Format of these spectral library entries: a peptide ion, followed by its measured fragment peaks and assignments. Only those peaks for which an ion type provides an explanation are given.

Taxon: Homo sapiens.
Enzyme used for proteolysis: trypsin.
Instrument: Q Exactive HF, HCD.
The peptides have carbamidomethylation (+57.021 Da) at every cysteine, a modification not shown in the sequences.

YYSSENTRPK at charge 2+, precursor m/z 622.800
[129.102, 56] = y1-H2O+
[136.076, 100] = Imm-Y
[147.113, 19] = y1+
[299.139, 80] = a2+
[327.134, 18] = b2+
[459.738, 12] = y8++
[541.264, 17] = y9++
[613.786, 13] = parent-H2O++
[614.288, 14] = parent-NH3++
[615.361, 13] = y5+
[744.403, 11] = y6+
[831.435, 23] = y7+
[918.465, 95] = y8+
[1081.515, 14] = y9+
Posterior probability: 99%

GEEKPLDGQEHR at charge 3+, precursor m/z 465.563
[101.071, 24] = Imm-Q
[102.055, 47] = Imm-E
[110.071, 64] = Imm-H
[112.087, 24] = Imm-R-NH3
[159.077, 74] = a2+
[175.119, 100] = y1+
[187.072, 50] = b2+
[312.180, 45] = y2+
[441.221, 48] = y3+
[476.237, 64] = y8++
[540.279, 22] = y9++
[626.300, 41] = y5+
[741.326, 44] = y6+
[951.467, 50] = y8+
Posterior probability: 99%

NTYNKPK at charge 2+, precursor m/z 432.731
[70.066, 55] = Imm-P
[84.081, 90] = Imm-K-NH3
[87.056, 21] = a1+
[129.102, 100] = y1-H2O+
[130.087, 21] = y1-NH3+
[136.076, 20] = Imm-Y
[147.113, 55] = y1+
[188.103, 19] = a2+
[199.072, 21] = b2-NH3+
[216.099, 16] = b2+
[244.167, 20] = y2+
[649.367, 27] = y5+
Posterior probability: 90%

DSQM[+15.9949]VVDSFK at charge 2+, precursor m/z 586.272
[84.045, 36] = Imm-Q-NH3
[84.081, 67] = Imm-K-NH3
[88.040, 16] = a1+
[101.071, 56] = Imm-Q
[120.081, 50] = Imm-F
[129.102, 100] = y1-H2O+
[130.087, 25] = y1-NH3+
[147.113, 49] = y1+
[175.072, 17] = a2+
[381.214, 22] = y3+
[476.239, 15] = y8-H2O++
[496.242, 29] = y4+
[595.310, 33] = y5+
[694.379, 29] = y6+
[777.412, 16] = y7-CH4SO+
[841.414, 21] = y7+
Posterior probability: 99%